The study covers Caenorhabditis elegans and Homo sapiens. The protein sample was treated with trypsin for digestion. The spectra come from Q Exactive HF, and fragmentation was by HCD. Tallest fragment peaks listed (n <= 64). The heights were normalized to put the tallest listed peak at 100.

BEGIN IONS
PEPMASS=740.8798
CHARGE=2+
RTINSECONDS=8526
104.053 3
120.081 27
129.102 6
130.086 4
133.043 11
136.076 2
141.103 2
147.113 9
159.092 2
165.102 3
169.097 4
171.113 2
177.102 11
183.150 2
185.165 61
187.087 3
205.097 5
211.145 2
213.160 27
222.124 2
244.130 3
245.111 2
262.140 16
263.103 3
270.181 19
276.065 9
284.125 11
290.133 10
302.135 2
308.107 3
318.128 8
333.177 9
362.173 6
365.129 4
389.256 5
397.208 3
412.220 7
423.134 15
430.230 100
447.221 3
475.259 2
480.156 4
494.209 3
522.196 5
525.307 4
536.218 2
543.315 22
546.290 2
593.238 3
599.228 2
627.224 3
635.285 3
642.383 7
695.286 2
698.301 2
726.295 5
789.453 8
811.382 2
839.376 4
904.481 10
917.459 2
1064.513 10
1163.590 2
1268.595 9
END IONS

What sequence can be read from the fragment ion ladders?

The precursor at m/z 740.8798 with charge 2+ has a neutral mass of 1479.745 Da.

y ladder as read from the C-terminus, with water plus a proton (19.018) as the base:
y1 147.113: +128.095 = K
y2 262.140: +115.027 = D
y3 333.177: +71.037 = A
y4 430.230: +97.053 = P
y5 543.315: +113.085 = L/I
y6 642.383: +99.068 = V
y7 789.453: +147.070 = F
y8 904.481: +115.028 = D
y9 1064.513: +160.032 = C(+57.02)
y11 1268.595: +204.082 = tentatively F + G, order unknown
The whole peptide (MH+) lies 212.16 above the last y ion, matching tentatively L/I + V, order unknown

b ladder, read from the N-terminal end, beginning with a proton (1.007):
b2 213.160: +212.153 = tentatively L/I + V, order unknown
b3 270.181: +57.021 = G
b? 839.376: +569.195 = unidentified residues

b 270.181 plus y 1064.513 differs from the neutral mass plus two protons by 147.07 = F

Result: (212.153 Da)GFC[Carbamidomethyl]DFVLPADK, incomplete where a mass is shown. I and L are not distinguished.

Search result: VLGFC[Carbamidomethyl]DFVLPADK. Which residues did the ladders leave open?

The gap of 212.153 is VL, calculated 212.152.
The whole peptide comes to 1479.743 Da, against 1479.745 measured.

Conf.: 0.99
Explained peaks: imm. F (120.081), y1-18 (129.102), y1-17 (130.086), imm. C(cam) (133.043), PA-28 internal (141.103), y1 (147.113), PA internal (169.097), LG internal (171.113), GF-28 internal (177.102), LP-28 internal (183.150), a2 (185.165), GF internal (205.097), LP internal (211.145), b2 (213.160), y2-18 (244.130), y2-17 (245.111), y2 (262.140), DF internal (263.103), b3 (270.181), C[Carbamidomethyl]D internal (276.065), PAD internal (284.125), FC[Carbamidomethyl] internal (308.107), y3 (333.177), DFV internal (362.173), GFC[Carbamidomethyl] internal (365.129), LPAD internal (397.208), y4-18 (412.220), FC[Carbamidomethyl]D internal (423.134), y4 (430.230), DFVL internal (475.259), GFC[Carbamidomethyl]D internal (480.156), y5-18 (525.307), y5 (543.315), y6 (642.383), y7 (789.453), a7 (811.382), b7 (839.376), y8 (904.481), y9 (1064.513), y11 (1268.595)